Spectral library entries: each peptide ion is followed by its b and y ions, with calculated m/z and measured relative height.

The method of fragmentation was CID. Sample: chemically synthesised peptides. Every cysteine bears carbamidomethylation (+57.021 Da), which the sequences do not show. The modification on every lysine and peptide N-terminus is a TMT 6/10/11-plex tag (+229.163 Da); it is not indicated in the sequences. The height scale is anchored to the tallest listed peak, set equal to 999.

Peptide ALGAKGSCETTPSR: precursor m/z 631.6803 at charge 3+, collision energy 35
230.629 250 y_4^2
281.153 12 y_5^2
301.207 212 b_1
345.674 12 y_6^2
359.204 100 y_3
414.291 175 b_2
450.308 262 b_5^2
460.251 75 y_4
471.313 112 b_3
478.818 125 b_6^2
522.334 225 b_7^2
542.350 75 b_4
561.299 437 y_5
602.350 300 b_8^2
666.871 999 b_9^2
676.346 100 y_10^2
690.342 87 y_6
711.864 125 y_11^2
717.395 549 b_10^2
740.375 637 y_12^2
767.919 849 b_11^2
796.917 812 y_13^2
816.445 75 b_12^2
850.372 212 y_7
859.961 487 b_13^2
899.608 12 b_5
937.404 50 y_8
994.426 137 y_9

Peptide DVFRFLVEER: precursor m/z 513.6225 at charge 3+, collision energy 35
175.119 80 y_1
304.162 290 y_2
345.197 90 b_1
374.221 90 b_4^2
433.204 30 y_3
444.266 40 b_2
447.755 20 b_5^2
532.273 60 y_4
553.832 80 b_7^2
591.334 30 b_3
597.835 240 y_9^2
618.353 999 b_8^2
645.357 40 y_5
682.874 370 b_9^2
792.425 60 y_6

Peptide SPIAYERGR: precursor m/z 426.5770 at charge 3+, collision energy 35
175.119 779 y_1
194.624 490 y_3^2
232.140 260 y_2
259.146 80 y_4^2
317.202 739 b_1
340.677 240 y_5^2
376.196 350 y_6^2
388.242 160 y_3
414.255 230 b_2
432.738 50 y_7^2
481.264 979 y_8^2
517.284 200 y_4
523.795 360 b_7^2
527.339 999 b_3
552.306 490 b_8^2
598.376 959 b_4
680.347 110 y_5
751.385 90 y_6
761.440 110 b_5
890.482 200 b_6

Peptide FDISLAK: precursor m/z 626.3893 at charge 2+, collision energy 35
376.276 200 y_1
377.239 130 b_1
447.313 250 y_2
492.266 999 b_2
560.397 140 y_3
605.350 210 b_3
647.429 410 y_4
692.382 160 b_4
760.513 729 y_5
805.466 150 b_5
875.540 260 y_6
876.503 180 b_6

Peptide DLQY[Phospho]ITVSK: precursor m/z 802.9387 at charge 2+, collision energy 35
345.197 999 b_1
376.276 949 y_1
458.281 390 b_2
463.308 719 y_2
562.376 220 y_3
574.302 20 y_7^2
586.340 320 b_3
630.844 60 y_8^2
663.424 559 y_4
776.508 390 y_5
829.369 340 b_4
942.453 380 b_5
1019.538 260 y_6
1043.501 120 b_6
1142.570 230 b_7
1147.596 70 y_7
1229.602 480 b_8
1260.680 619 y_8

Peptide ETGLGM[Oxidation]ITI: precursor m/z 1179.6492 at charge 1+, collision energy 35
359.213 30 b_1
460.260 120 b_2
517.282 190 b_3
550.291 10 y_5
630.366 360 b_4
687.387 300 b_5
720.396 20 y_7
821.444 90 y_8
834.423 529 b_6
947.507 999 b_7
1048.555 779 b_8

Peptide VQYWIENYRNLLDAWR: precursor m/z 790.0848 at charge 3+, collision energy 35
329.239 30 b_1
432.235 300 y_3
457.297 50 b_2
547.262 20 y_4
603.823 10 y_9^2
620.361 60 b_3
660.346 90 y_5
725.365 10 y_11^2
741.391 50 b_9^2
773.430 30 y_6
798.412 20 b_10^2
806.440 60 b_4
854.954 50 b_11^2
874.947 30 y_13^2
887.473 50 y_7
911.496 60 b_12^2
919.524 70 b_5
956.479 40 y_14^2
969.010 999 b_13^2
1004.528 140 b_14^2
1020.508 80 y_15^2
1048.567 70 b_6
1097.568 70 b_15^2
1162.609 20 b_7

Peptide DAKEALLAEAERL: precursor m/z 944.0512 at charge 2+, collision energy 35
288.203 10 y_2
345.197 30 b_1
488.283 80 y_4
543.832 40 b_6^2
600.374 60 b_7^2
617.325 10 y_5
635.892 50 b_8^2
688.362 40 y_6
700.414 90 b_9^2
735.932 60 b_10^2
771.956 999 y_12^2
773.492 60 b_3
800.453 60 b_11^2
801.446 50 y_7
878.504 170 b_12^2
902.535 90 b_4
914.531 80 y_8
973.572 40 b_5
985.568 110 y_9
1086.656 70 b_6
1114.610 40 y_10
1199.740 60 b_7
1270.777 50 b_8
1399.820 80 b_9
1470.857 10 b_10
1471.868 20 y_11
1542.905 40 y_12
1599.899 40 b_11

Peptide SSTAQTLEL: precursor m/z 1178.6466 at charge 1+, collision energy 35
404.234 10 b_2
505.282 70 b_3
576.319 110 b_4
704.378 310 b_5
805.425 310 b_6
918.509 470 b_7
1047.552 999 b_8

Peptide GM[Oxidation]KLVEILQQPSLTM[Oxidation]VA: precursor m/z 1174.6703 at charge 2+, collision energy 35
437.206 15 y_4
679.928 30 b_8^2
734.375 597 y_7
743.957 45 b_9^2
791.485 15 b_3
807.986 194 b_10^2
856.513 15 b_11^2
862.434 89 y_8
900.029 119 b_12^2
904.569 30 b_4
956.571 209 b_13^2
958.060 30 y_15^2
990.492 45 y_9
1003.637 89 b_5
1007.095 134 b_14^2
1031.578 30 y_16^2
1080.612 149 b_15^2
1103.577 45 y_10
1130.146 552 b_16^2
1132.680 104 b_6
1245.764 119 b_7
1345.703 30 y_12
1358.848 164 b_8
1486.907 253 b_9
1614.965 999 b_10
1799.050 15 b_12
1912.134 30 b_13

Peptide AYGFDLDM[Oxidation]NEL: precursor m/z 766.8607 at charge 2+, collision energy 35
301.207 154 b_1
464.271 231 b_2
521.292 77 b_3
522.223 77 y_4
637.250 768 y_5
668.361 538 b_4
750.334 154 y_6
783.387 231 b_5
865.361 231 y_7
896.472 999 b_6
1011.498 384 b_7
1012.429 154 y_8
1069.451 154 y_9
1158.534 538 b_8
1232.514 154 y_10
1272.577 154 b_9

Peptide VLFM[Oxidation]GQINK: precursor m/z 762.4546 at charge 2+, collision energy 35
329.239 410 b_1
376.276 130 y_1
442.323 370 b_2
490.319 320 y_2
589.391 390 b_3
598.339 60 y_8^2
603.403 200 y_3
731.461 999 y_4
736.427 170 b_4
788.483 470 y_5
793.448 20 b_5
921.507 100 b_6
935.518 190 y_6
1034.591 210 b_7
1082.587 280 y_7
1148.634 170 b_8
1195.671 430 y_8